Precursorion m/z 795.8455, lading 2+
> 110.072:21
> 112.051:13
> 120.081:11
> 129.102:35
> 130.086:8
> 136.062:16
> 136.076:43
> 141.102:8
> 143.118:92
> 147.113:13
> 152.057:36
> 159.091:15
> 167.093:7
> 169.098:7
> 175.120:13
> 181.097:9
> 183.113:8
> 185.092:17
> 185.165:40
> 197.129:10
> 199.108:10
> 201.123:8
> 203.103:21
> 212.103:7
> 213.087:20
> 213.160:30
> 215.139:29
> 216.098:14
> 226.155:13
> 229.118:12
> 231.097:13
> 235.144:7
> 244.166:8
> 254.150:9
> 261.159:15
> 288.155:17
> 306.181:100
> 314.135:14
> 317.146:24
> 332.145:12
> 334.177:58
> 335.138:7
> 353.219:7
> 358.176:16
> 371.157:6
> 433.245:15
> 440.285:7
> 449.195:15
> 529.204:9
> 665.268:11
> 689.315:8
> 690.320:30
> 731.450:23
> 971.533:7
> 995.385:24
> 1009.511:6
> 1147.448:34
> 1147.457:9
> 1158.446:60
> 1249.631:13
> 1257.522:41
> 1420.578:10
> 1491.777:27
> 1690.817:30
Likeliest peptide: (+57.02)-LYVYNTDTDNC(+57.02)R [80%]; none of these [20%]
Identified fragments: {"136.076": "immonium Y", "143.118": "a1", "175.120": "y1", "306.181": "a2", "334.177": "b2", "433.245": "b3", "449.195": "y3", "665.268": "y5", "995.385": "y8", "1158.446": "y9", "1257.522": "y10", "1420.578": "y11"}

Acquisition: Taxonomy: Mus musculus. Sample details: strain: NOD; material: pancreatic islets. The proteins had been digested by trypsin. Note that the instrument was timsTOF. Fragments with a clear isotope pattern were recalculated as singly charged ions.